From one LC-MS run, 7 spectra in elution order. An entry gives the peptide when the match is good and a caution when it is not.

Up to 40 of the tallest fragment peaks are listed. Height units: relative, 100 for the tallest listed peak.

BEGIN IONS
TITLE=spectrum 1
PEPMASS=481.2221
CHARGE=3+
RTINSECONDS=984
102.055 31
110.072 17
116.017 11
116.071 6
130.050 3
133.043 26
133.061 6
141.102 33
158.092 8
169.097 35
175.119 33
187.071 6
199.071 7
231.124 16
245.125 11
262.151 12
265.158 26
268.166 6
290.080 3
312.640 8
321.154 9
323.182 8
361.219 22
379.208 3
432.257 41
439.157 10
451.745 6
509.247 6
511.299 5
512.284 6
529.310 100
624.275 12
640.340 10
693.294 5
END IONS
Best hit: [+57.0215]-KHGEDC[+57.0215]EPAVSR - 70%
Interpreted peaks: 102.055 is imm E | 110.072 is imm H | 133.043 is imm C(cam) | 141.102 is internal PA-CO | 158.092 is y1-NH3 | 169.097 is internal PA | 175.119 is y1 | 187.071 is internal GE | 245.125 is y2-NH3 | 262.151 is y2 | 265.158 is y5++ | 268.166 is internal PAV | 290.080 is internal C[+57.0215]E | 312.640 is b5++ | 323.182 is b2 | 361.219 is y3 | 432.257 is y4 | 439.157 is internal HGED | 509.247 is b4 | 511.299 is y5-H2O | 512.284 is y5-NH3 | 529.310 is y5 | 624.275 is b5 | 640.340 is y6-H2O

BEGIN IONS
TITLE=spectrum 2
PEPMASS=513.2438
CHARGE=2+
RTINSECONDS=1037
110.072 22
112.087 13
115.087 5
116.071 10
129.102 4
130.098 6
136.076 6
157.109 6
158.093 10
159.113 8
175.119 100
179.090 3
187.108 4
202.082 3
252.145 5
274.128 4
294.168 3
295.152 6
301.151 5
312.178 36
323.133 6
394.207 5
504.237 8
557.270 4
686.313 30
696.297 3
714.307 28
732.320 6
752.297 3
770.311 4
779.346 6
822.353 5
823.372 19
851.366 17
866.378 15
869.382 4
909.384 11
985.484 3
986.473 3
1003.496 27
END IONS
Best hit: VSNVYEHR, carrying a sodium ion in place of a proton (+21.982 Da) at an undetermined site - 90%
Species: Equus caballus
Interpreted peaks: 110.072 is imm H | 112.087 is imm R-NH3 | 136.076 is imm Y | 157.109 is y1-H2O | 158.093 is y1-NH3 | 159.113 is a2 | 175.119 is y1 | 187.108 is b2 | 202.082 is internal SN | 294.168 is y2-H2O | 295.152 is y2-NH3 | 301.151 is b3 | 312.178 is y2 | 504.237 is precursor-H2O++ | 686.313 is a6 | 696.297 is b6-H2O | 714.307 is b6 | 822.353 is y6-NH3 | 823.372 is a7 | 851.366 is b7 | 909.384 is y7-NH3

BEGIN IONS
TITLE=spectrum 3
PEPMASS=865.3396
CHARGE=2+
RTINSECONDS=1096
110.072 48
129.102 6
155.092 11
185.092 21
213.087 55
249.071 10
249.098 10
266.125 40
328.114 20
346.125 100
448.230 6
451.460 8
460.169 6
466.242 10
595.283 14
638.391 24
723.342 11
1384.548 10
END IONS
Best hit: HQTVEQNTDGC[+57.0215]NPDD - 99%
Modifications: carbamidomethylation on C11 | Theoretical neutral mass: 1728.6646 Da | Precursor mass error: +0.1 ppm | Share of listed intensity explained: 88% | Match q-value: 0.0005 | Species: Equus caballus
Interpreted peaks: 110.072 is imm H | 185.092 is internal PD-CO | 213.087 is internal PD | 249.071 is y2 | 249.098 is b2-NH3 | 266.125 is b2 | 328.114 is y3-H2O | 346.125 is y3 | 448.230 is b4-H2O | 460.169 is y4 | 466.242 is b4 | 595.283 is b5 | 723.342 is b6 | 1384.548 is b12

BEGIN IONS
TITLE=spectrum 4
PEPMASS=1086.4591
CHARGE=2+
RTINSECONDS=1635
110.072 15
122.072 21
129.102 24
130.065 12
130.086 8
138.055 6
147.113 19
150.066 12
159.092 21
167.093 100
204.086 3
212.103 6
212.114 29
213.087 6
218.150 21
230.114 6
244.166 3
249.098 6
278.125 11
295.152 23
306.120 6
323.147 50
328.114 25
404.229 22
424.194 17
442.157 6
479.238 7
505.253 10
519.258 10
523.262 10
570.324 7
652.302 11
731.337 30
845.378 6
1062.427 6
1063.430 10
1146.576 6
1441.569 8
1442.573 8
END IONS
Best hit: [+57.0215]-HQTVEQNTDGC[+57.0215]NPDDWAK - 40%; else H[+57.0215]QTVEQNTDGC[+57.0215]NPDDWAK - 35%
Interpreted peaks under the best match: 110.072 is imm H | 129.102 is y1-H2O | 130.086 is y1-NH3 | 147.113 is y1 | 159.092 is imm W | 167.093 is a1 | 212.103 is internal NP | 213.087 is internal PD | 218.150 is y2 | 230.114 is internal QT | 295.152 is a2 | 306.120 is b2-NH3 | 323.147 is b2 | 328.114 is internal PDD | 404.229 is y3 | 424.194 is b3 | 442.157 is internal NPDD | 505.253 is b4-H2O | 519.258 is y4 | 523.262 is b4 | 652.302 is b5 | 731.337 is y6 | 845.378 is y7 | 1062.427 is y9 | 1441.569 is b12 | 1442.573 is b12 13C

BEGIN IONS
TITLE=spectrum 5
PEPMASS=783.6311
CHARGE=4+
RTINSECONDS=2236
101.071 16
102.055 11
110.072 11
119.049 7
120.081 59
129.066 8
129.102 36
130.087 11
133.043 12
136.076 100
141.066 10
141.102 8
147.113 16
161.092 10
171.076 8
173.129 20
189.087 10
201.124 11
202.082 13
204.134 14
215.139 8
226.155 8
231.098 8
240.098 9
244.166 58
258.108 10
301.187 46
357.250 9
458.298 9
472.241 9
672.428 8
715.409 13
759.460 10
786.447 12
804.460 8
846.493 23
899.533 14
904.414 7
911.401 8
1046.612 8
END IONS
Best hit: TSSFH[+57.0215]SSLTEQDSKDNTYSLSSTLTLPK - 35%
Interpreted peaks: 101.071 is imm Q | 102.055 is imm E | 110.072 is imm H | 120.081 is imm F | 129.102 is y1-H2O | 130.087 is y1-NH3 | 136.076 is imm Y | 147.113 is y1 | 161.092 is a2 | 171.076 is b2-H2O | 173.129 is internal SL-CO | 189.087 is b2 | 201.124 is internal SL | 215.139 is internal LT | 226.155 is y2-H2O | 231.098 is internal TE | 244.166 is y2 | 258.108 is b3-H2O | 357.250 is y3 | 458.298 is y4 | 472.241 is internal LTEQ | 672.428 is y6 | 759.460 is y7 | 846.493 is y8 | 904.414 is b8 | 911.401 is b16++ | 1046.612 is y10

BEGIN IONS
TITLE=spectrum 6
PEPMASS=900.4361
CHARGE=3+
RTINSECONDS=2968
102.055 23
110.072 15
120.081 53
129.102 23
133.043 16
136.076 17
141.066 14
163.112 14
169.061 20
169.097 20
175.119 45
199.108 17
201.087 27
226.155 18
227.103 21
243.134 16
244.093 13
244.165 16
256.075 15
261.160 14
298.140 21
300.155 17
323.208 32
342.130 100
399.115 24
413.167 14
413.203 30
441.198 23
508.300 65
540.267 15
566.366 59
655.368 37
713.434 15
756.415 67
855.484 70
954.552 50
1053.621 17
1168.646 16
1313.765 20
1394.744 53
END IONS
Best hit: EGDDQ[+0.9840]FLEVAEAPEDVVVTFPVHR - 65%; else EGDDQFLEVAEAPEDVVVTFPVHR selected as M+1 - 15%
Interpreted peaks under the best match: 102.055 is a1 | 110.072 is imm H | 120.081 is imm F | 169.061 is b2-H2O | 169.097 is internal AP | 175.119 is y1 | 199.108 is internal PE-CO | 201.087 is internal AE | 227.103 is internal PE | 243.134 is internal LE | 261.160 is internal FL | 298.140 is internal EAP | 300.155 is internal EVA | 342.130 is internal PED | 399.115 is b4-H2O | 413.167 is internal APED | 441.198 is internal PEDV | 508.300 is y4 | 540.267 is internal PEDVV | 655.368 is y5 | 756.415 is y6 | 855.484 is y7 | 954.552 is y8 | 1053.621 is y9 | 1168.646 is y10 | 1394.744 is y12

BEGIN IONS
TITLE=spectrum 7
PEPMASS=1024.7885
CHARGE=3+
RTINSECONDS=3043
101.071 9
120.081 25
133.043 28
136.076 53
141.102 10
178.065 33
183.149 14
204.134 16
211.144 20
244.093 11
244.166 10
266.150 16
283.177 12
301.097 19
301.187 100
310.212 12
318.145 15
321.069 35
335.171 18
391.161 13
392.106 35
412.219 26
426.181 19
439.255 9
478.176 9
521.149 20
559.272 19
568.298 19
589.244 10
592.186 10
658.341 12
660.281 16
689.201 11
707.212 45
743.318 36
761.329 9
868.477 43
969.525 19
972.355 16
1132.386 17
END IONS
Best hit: C[+57.0215]C[+57.0215]AEADPPAC[+57.0215]YATVFDQFTPLVEEPK[+57.0215] - 40%
Interpreted peaks: 101.071 is imm Q | 120.081 is imm F | 133.043 is a1 | 136.076 is imm Y | 183.149 is internal PL-CO | 204.134 is y1 | 211.144 is internal PL | 244.093 is internal DQ | 266.150 is internal PPA | 283.177 is y2-H2O | 301.187 is y2 | 310.212 is internal PLV | 321.069 is b2 | 391.161 is internal FDQ | 392.106 is b3 | 412.219 is y3-H2O | 426.181 is internal PPAC[+57.0215] | 439.255 is internal PLVE | 521.149 is b4 | 559.272 is y4 | 568.298 is internal PLVEE | 589.244 is internal PPAC[+57.0215]Y | 592.186 is b5 | 658.341 is y5 | 660.281 is internal PPAC[+57.0215]YA | 689.201 is b6-H2O | 707.212 is b6 | 868.477 is y7 | 969.525 is y8 | 972.355 is b9 | 1132.386 is b10

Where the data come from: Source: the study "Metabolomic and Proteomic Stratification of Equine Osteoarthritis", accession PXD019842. Sample origin: Equus caballus. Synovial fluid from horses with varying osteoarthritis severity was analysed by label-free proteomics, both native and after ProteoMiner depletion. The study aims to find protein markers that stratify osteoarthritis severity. Sample conditions: material: synovial fluid; extract: native (no depletion). Digested with trypsin. MS instrument: Q Exactive.